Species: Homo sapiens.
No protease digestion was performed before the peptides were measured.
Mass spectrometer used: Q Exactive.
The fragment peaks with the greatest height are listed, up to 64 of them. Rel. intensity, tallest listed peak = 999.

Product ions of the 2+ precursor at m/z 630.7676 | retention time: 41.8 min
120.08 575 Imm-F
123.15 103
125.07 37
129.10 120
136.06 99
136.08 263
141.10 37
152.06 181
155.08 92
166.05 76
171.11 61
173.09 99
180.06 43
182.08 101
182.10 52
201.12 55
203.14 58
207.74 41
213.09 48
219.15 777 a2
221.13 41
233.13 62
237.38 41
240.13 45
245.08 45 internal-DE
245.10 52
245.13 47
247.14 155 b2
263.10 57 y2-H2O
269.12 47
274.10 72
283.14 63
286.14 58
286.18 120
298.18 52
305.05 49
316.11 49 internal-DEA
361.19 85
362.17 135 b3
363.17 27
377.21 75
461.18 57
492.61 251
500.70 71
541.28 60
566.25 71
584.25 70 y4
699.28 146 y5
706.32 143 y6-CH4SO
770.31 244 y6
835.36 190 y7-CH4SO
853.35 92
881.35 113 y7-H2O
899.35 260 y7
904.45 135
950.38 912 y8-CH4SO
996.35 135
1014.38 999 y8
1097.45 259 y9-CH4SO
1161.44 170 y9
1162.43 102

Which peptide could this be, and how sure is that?
VFDEADRM[Oxidation]FD
Conf.: near certain, 99%

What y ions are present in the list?
y4, y5, y6, y7, y8 and y9.

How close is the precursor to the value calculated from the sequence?
The mass error is +6.2 ppm, as the calculated m/z is 630.7637.

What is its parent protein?
ATP-dependent RNA helicase DDX42 (DDX42, Q86XP3), residues 405 to 414.

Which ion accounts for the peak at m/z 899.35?
The signal at m/z 899.35 corresponds to y7, namely the last 7 residues (EADRMFD), charge 1+.